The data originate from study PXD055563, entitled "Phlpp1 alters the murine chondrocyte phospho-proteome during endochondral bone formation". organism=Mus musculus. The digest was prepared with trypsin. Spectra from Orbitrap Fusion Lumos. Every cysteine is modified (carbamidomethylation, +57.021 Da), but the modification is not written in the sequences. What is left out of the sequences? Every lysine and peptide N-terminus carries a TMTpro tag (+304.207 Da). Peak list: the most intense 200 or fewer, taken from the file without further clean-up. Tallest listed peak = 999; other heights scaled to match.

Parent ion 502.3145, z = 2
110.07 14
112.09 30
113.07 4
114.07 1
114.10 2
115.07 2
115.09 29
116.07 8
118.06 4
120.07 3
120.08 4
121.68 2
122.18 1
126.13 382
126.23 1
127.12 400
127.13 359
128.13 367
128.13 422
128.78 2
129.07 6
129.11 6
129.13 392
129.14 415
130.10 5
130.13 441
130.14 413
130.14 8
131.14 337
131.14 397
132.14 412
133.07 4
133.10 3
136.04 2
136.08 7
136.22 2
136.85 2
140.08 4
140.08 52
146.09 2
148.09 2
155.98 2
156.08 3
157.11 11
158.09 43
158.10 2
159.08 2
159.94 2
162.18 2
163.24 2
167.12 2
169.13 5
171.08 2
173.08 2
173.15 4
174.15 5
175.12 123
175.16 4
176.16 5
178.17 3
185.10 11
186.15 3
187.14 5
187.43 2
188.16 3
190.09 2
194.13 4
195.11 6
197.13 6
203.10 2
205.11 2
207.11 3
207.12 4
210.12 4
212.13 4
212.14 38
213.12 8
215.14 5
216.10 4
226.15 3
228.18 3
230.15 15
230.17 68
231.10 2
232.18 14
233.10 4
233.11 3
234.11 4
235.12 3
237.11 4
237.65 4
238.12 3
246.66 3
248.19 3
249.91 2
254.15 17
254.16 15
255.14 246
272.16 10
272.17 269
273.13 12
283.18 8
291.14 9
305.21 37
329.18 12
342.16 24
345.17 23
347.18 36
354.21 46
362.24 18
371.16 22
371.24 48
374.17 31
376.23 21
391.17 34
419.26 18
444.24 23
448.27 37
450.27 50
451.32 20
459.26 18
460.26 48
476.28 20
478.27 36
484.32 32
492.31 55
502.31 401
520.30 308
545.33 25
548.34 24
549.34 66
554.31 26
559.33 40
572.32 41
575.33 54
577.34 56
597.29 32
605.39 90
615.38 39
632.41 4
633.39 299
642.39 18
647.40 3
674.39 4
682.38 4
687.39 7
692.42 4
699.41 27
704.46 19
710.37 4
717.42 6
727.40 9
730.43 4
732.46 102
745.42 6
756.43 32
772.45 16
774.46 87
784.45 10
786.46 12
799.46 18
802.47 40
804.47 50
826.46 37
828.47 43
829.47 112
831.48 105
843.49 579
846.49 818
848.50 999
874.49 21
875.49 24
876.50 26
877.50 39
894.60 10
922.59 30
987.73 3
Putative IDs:
1. GGTIVPR, probability 0.99
Modifications: only the fixed ones; Chemical formula: C38[13C]7H79N11[15N]2O12; Calculated mass: 1002.6147 Da; Precursor error: -0.2 ppm; Protein match: Neutral alpha-glucosidase AB (Ganab, Q8BHN3); Protein positions: 806-812; Protein's organism: Mus musculus; Residues whose order the peaks leave open: none
Peaks accounted for:
immonium R-NH3 112.09
reporter 126.13
reporter 127.12
reporter 127.13
reporter 128.13
reporter 128.13
immonium R 129.11
reporter 129.13
reporter 129.14
reporter 130.13
reporter 130.14
reporter 130.14
reporter 131.14
reporter 131.14
reporter 132.14
y1-H2O 157.11
y1-NH3 158.09
y1 175.12
int GTI-H2O 254.15
y2-H2O 254.16
y2-NH3 255.14
int GTI 272.16
y2 272.17
tag ion 305.21
y3-NH3 354.21
b1 362.24
y3 371.24
b2 419.26
y4 484.32
a3 492.31
precursor^2 502.31
b3 520.30
a4 605.39
b4-H2O 615.38
b4 633.39
y6 642.39
a5 704.46
b5 732.46